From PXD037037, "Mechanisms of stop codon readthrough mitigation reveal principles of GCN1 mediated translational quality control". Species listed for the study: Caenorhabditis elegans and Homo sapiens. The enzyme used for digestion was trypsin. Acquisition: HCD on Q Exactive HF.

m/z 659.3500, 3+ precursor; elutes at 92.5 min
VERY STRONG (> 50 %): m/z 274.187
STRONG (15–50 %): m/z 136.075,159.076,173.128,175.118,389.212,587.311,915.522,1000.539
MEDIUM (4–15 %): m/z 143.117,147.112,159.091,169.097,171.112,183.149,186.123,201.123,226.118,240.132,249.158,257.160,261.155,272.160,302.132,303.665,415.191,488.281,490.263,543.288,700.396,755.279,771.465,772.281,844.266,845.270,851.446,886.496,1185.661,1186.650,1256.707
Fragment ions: y1 +R at 175.118; y2 +V at 274.187; y3 +D at 389.212; y4 +V at 488.281; y7 +LAV at 771.465; y8 +D at 886.496; y9 +N at 1000.539; y10 +K(+57.02) at 1185.661; b2 +TG at 159.076; b3 +I at 272.160; y2-NH3 at 257.160; int(GI-CO) at 143.117; int(GI) at 171.112; int(IS-CO) at 173.128; int(IS) at 201.123; int(SDV) at 302.132; int(K(+57.02)ND) at 415.191
Leading candidate: TGISDVFAK(+57.02)NDLAVVDVR
Confidence: good
Elemental formula: C86H142N24O29; Monoisotopic mass: 1975.0375 Da; Bond coverage: 10 of 17; Protein: Nucleolin (NCL, P19338); Residues: 325-342; Measured neutral mass: 1975.028 Da; Stretches of unproven order: T1-G2, S4-A8, L12-V14